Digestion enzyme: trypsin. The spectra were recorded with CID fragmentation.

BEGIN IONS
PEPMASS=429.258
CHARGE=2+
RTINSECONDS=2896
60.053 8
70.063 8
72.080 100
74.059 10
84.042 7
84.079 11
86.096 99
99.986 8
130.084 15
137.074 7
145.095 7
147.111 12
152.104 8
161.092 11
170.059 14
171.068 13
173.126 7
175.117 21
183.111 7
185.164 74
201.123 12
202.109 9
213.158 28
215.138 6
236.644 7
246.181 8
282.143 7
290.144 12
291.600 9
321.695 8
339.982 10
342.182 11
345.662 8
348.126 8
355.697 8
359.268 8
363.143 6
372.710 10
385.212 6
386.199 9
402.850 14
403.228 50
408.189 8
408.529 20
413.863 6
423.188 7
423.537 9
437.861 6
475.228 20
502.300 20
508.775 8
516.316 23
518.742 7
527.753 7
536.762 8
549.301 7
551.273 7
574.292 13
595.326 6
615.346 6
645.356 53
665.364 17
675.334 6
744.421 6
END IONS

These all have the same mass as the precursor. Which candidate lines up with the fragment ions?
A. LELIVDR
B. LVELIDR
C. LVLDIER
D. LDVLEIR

It is B, LVELIDR. b and y ions matched: 5 for A, 8 for B, 5 for C and 3 for D.

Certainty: 0.99
Interpreted peaks: 175.117 [y1], 290.144 [y2], 403.228 [y3], 516.316 [y4], 645.356 [y5], 744.421 [y6], 372.710 [y6²⁺], 213.158 [b2], 385.212 [y3-H2O], 386.199 [y3-NH3], 185.164 [a2], 72.080 [V immonium], 86.096 [L/I immonium]